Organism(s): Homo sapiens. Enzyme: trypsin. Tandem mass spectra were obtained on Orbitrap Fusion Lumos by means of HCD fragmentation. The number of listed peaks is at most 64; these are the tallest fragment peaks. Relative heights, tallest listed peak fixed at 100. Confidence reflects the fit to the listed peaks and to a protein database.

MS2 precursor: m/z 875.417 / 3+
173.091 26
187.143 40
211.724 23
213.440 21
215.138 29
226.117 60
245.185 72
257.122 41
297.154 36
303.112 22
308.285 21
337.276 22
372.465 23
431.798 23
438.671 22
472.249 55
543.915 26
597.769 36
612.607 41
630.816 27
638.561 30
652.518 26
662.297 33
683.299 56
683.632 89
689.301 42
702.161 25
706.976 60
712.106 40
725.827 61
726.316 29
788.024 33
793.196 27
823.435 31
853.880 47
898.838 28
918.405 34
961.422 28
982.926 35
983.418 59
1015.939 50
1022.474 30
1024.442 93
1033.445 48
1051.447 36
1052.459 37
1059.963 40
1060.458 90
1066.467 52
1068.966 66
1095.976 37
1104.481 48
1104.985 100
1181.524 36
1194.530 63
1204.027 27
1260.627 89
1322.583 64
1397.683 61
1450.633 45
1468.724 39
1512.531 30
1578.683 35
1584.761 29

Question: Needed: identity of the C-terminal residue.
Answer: Leucine or isoleucine, symbol L/I.

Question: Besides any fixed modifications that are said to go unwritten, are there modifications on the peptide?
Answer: Yes: carbamidomethylation on C3.

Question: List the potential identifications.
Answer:
  AAC[+57.0215]EQLHQQQQQQQEETAAATLL, 99%

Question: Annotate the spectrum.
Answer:
245.185	y2+
303.112	b3+
597.769	b10++
725.827	b12++
853.880	b14++
918.405	b15++
982.926	b16++
1024.442	b17-H2O++
1033.445	b17++
1059.963	b18-H2O++
1060.458	b18-NH3++
1066.467	b9+
1068.966	b18++
1095.976	b19-NH3++
1104.481	b19++
1104.985	b19++ iso1
1181.524	b21-H2O++
1194.530	b10+
1322.583	b11+
1450.633	b12+
1578.683	b13+

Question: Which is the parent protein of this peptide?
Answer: Transcriptional activator protein Pur-alpha (PURA, Q00577), residues 290 to 312.